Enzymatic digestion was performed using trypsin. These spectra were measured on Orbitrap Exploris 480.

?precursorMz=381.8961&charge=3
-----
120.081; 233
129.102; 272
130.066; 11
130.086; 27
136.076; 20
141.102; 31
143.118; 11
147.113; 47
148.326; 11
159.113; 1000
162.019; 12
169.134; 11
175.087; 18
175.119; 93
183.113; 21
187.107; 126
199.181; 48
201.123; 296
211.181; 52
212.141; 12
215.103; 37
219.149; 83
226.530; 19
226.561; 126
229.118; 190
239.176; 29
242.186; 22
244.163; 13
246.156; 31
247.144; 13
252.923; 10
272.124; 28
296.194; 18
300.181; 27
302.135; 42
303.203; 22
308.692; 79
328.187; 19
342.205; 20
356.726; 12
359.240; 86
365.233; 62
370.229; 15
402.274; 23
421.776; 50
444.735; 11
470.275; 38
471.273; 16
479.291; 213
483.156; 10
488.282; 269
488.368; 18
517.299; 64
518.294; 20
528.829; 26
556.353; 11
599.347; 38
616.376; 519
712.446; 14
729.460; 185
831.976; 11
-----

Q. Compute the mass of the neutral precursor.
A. Evaluating 3 × (m/z − 1.00728) gives 1142.666 Da.

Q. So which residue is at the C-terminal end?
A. Arginine [R].

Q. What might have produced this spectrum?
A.
- SVDLIKELAR (prob. 99%)

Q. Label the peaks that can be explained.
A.
159.113: a2
175.119: y1
187.107: b2
201.123: int DL-CO
215.103: int VD
229.118: int DL
242.186: int IK
246.156: y2
300.181: y5-NH3++
302.135: b3
308.692: y5++
328.187: int VDL
356.726: y6-NH3++
359.240: y3
365.233: y6++
421.776: y7++
470.275: y4-H2O
479.291: y8++
488.282: y4
528.829: y9++
599.347: y5-NH3
616.376: y5
729.460: y6

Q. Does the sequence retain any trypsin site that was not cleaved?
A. Yes; the enzyme missed 1, after K6.

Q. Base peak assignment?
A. What appears at m/z 159.113 is a2, namely the first 2 residues (SV), charge 1+, minus CO.

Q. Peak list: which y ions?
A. y1, y2, y3, y4, y5, y6, y7, y8 and y9.

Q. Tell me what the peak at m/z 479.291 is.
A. Peak at m/z 479.291, assigned y8++: the last 8 residues (DLIKELAR), charge 2+.